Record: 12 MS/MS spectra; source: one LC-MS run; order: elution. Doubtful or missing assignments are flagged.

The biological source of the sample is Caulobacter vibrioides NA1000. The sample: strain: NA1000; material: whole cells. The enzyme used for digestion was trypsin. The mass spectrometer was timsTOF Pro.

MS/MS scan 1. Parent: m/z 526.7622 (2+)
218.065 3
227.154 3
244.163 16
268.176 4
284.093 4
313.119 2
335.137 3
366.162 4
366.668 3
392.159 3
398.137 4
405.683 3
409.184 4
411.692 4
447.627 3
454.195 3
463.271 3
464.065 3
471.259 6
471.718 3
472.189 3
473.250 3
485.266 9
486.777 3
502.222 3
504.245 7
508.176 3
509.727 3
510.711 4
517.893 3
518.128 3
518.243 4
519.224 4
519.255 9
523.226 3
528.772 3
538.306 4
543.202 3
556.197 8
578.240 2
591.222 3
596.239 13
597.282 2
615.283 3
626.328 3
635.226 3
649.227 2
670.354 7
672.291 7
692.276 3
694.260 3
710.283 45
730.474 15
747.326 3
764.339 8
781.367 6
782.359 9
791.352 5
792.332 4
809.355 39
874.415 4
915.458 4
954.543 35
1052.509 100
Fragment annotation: y2 244.163 | y9 915.458 | b6 596.239 | b7 710.283 | b8 809.355 | b5-NH3 508.176 | b6-H2O 578.240 | b7-H2O 692.276 | b8-H2O 791.352 | b8-NH3 792.332 | precursor-NH3^2 518.243 | precursor 1052.509
Peptide: HGDTNANVPK
Confidence: 0.90
Taxon: Caulobacter vibrioides

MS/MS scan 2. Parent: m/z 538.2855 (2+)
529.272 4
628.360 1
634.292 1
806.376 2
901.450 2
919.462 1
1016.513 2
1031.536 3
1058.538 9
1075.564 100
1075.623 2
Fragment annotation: y5 634.292 | y7 806.376 | y8 919.462 | b5 628.360 | b8 901.450 | precursor 1075.564
Peptide: RITAWTGDR
Confidence: 0.90
Taxon: Caulobacter vibrioides

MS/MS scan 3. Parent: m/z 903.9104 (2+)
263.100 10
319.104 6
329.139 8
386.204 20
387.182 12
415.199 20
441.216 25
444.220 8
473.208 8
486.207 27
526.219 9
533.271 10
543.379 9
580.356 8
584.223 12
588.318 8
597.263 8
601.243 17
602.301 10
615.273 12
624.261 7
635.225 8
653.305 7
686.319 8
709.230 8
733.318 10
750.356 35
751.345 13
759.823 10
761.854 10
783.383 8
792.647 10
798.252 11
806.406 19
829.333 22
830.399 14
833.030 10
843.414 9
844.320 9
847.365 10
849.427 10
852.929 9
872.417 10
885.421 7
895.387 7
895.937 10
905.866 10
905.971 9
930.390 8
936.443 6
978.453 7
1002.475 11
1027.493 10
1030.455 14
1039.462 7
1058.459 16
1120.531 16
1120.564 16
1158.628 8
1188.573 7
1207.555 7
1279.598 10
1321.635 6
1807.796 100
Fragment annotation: y3 441.216 | y5 653.305 | y6 750.356 | y7 849.427 | y8 978.453 | b5 486.207 | b6 601.243 | b8 829.333 | y6-NH3 733.318 | y10-H2O 1188.573 | b10-H2O 1039.462 | precursor-NH3^2 895.387
Peptide: GGHYADIDEVPPDHER
Confidence: 0.90
Taxon: Caulobacter vibrioides

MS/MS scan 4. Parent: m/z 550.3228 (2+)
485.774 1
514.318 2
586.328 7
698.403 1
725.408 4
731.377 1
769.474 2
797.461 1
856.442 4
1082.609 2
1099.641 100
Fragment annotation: y5 586.328 | b4 514.318 | b6 698.403 | b7 797.461 | y6-NH3 725.408 | y7-NH3 856.442 | a7 769.474 | precursor 1099.641
Peptide: LLMRPSVQR
Confidence: 0.90
Taxon: Caulobacter vibrioides

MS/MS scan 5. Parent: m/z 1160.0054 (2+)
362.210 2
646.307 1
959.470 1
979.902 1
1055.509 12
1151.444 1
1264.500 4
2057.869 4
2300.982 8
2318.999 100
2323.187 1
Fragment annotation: y5 646.307 | y9 1055.509 | b3 362.210 | b12 1264.500 | precursor 2318.999
Peptide: YVVAGGDDDEENPPSQDINRE
Confidence: 0.60

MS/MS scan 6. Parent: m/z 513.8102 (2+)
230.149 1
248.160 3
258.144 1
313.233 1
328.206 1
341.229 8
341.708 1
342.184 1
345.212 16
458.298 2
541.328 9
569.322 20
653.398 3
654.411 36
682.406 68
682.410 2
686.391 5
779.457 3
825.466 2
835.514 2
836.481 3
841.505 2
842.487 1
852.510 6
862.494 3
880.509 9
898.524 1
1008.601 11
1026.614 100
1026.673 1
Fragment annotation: y2 248.160 | y3 345.212 | y4 458.298 | y6 686.391 | y7 842.487 | b3 341.229 | b5 569.322 | b6 682.406 | b6^2 341.708 | b7 779.457 | b8 880.509 | y2-H2O 230.149 | y7-NH3 825.466 | b8-H2O 862.494 | a3 313.233 | a5 541.328 | a6 654.411 | a8 852.510 | precursor 1026.614 | int. PML 342.184
Peptide: ALRPMLPTK
Confidence: 0.99
Taxon: Caulobacter vibrioides

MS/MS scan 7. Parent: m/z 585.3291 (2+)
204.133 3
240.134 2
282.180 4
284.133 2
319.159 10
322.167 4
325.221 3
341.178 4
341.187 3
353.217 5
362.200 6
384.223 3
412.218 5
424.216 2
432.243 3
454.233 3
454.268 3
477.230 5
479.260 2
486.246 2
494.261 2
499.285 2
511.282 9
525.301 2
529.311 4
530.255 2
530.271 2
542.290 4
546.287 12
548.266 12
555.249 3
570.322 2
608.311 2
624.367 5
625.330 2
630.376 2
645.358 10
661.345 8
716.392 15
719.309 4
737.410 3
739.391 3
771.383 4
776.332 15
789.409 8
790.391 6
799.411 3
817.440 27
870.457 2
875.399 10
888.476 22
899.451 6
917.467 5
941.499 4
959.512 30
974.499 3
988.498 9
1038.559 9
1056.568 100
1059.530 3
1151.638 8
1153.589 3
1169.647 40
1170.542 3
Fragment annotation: y2 204.133 | y3 319.159 | y4 432.243 | y5 546.287 | y6 645.358 | y7 716.392 | y8 817.440 | y9 888.476 | y10 959.512 | y11 1056.568 | b3 282.180 | b4 353.217 | b5 454.268 | b6 525.301 | b7 624.367 | y9-H2O 870.457 | y10-H2O 941.499 | y11-H2O 1038.559 | a4 325.221 | precursor 1169.647 | int. PAA 240.134 | int. PAATA 412.218
Peptide: LPAATAVNIDGK
Confidence: 0.99
Taxon: Caulobacter vibrioides

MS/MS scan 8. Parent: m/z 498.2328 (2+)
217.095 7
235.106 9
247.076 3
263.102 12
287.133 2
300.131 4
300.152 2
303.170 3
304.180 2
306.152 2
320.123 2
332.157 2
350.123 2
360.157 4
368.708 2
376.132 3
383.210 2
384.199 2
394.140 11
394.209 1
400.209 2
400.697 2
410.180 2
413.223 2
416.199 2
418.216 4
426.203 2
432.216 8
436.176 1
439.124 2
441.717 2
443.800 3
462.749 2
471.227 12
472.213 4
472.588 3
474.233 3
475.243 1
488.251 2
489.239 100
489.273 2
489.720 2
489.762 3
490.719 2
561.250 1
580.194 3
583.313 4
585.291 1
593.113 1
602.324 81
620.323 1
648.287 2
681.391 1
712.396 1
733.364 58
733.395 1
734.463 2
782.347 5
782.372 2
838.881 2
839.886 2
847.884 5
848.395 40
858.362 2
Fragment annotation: y6 733.364 | y7 848.395 | b2 263.102 | a2 235.106 | precursor-NH3^2 489.720
Peptide: FDRDGETR
Confidence: 0.55

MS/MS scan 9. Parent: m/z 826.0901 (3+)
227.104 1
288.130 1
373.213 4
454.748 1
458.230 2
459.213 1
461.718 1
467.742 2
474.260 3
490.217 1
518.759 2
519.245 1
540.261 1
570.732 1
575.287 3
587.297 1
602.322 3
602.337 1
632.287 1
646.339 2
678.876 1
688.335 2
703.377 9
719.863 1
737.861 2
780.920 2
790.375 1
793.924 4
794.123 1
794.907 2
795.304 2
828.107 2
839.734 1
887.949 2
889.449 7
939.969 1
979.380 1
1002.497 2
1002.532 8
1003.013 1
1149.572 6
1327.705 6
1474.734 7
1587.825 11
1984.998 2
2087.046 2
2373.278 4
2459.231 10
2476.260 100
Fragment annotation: y3 373.213 | y4 474.260 | y5 602.322 | y6 703.377 | y7 889.449 | y8 1002.532 | y11 1327.705 | b10^2 467.742 | b13 1149.572 | b13^2 575.287 | b15^2 688.335 | b16 1474.734 | b16^2 737.861 | b17 1587.825 | b20-H2O 1984.998 | b21-NH3 2087.046 | precursor 2476.260
Peptide: HGTGKGPDAITGGPEVIWTQTPTR
Confidence: 0.90
Taxon: Caulobacter vibrioides

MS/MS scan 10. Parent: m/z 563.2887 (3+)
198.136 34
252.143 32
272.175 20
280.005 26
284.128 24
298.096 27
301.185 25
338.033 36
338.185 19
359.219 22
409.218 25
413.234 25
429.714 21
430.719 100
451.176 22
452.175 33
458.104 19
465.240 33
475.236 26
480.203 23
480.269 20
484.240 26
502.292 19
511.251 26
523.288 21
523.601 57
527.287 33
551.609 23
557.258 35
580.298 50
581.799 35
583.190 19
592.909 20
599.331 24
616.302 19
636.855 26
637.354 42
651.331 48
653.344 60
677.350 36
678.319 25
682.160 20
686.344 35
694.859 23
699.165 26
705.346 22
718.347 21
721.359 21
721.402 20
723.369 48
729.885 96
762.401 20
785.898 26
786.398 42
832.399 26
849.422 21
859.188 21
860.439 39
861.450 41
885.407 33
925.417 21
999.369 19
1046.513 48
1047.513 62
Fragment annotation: y2 338.185 | y6 723.369 | y7 860.439 | y7^2 430.719 | y8 1046.513 | y9^2 580.298 | y10^2 636.855 | y12^2 729.885 | y12-NH3^2 721.359 | b3-NH3 284.128 | b5-H2O 511.251 | y7 13C 861.450 | y8 13C 1047.513
Peptide: TQADILWHASNLYR
Confidence: 0.99
Taxon: Caulobacter vibrioides

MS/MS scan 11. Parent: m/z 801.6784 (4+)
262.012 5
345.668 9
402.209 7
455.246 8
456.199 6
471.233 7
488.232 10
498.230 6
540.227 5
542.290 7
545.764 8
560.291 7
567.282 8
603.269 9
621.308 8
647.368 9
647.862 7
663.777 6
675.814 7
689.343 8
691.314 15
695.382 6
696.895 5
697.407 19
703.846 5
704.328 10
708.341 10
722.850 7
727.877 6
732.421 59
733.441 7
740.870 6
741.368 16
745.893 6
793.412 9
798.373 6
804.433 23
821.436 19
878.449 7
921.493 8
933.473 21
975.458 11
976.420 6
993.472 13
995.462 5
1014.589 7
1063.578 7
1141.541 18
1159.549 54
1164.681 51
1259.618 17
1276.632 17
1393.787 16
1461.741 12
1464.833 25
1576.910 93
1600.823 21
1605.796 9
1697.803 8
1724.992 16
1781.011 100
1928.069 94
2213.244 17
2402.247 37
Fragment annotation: y11 1164.681 | y12^2 647.368 | y13^2 696.895 | y14^2 732.421 | y15 1576.910 | y17 1781.011 | y18 1928.069 | b7 708.341 | b8 821.436 | b9 878.449 | b10 993.472 | b11^2 545.764 | b13 1276.632 | b15^2 740.870 | b7-NH3 691.314 | b7-H2O^2 345.668 | b8-H2O^2 402.209 | b10-H2O 975.458 | b10-H2O^2 488.232 | b12-H2O 1159.549 | b13-NH3 1259.618 | b14-NH3^2 703.846
Peptide: QAQTHAAIGDPSVFGFIAVEPGAAIRPVVER
Confidence: 0.90
Taxon: Caulobacter vibrioides

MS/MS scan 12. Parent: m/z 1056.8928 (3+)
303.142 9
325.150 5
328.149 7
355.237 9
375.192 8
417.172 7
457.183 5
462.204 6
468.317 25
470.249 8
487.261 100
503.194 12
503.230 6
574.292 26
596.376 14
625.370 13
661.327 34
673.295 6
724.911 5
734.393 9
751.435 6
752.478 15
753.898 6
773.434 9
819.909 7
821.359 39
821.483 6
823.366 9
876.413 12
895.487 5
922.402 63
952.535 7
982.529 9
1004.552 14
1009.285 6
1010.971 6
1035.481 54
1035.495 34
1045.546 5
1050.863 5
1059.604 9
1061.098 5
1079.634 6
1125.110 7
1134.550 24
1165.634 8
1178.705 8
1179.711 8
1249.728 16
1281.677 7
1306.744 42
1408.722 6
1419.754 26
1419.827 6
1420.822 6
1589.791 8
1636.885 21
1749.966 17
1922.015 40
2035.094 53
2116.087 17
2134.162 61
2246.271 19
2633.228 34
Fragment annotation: y4 487.261 | y5 574.292 | y6 661.327 | y7 821.359 | y8 922.402 | y9 1035.495 | y10 1134.550 | y15 1589.791 | b4 355.237 | b5 468.317 | b7 596.376 | b8 752.478 | b11 1079.634 | b12 1178.705 | b13 1249.728 | b13^2 625.370 | b14 1306.744 | b15 1419.827 | b17 1636.885 | b18 1749.966 | b20 1922.015 | b21 2035.094 | b22 2134.162 | b19-NH3^2 895.487 | b24-H2O^2 1165.634 | int. PET 328.149 | int. LTC(cam)S 462.204 | b12 13C 1179.711 | b15 13C 1420.822
Peptide: LAVALGARPETVAGLC(cam)GLGDLVLTC(cam)SSPQSR
Confidence: 0.99
Taxon: Caulobacter vibrioides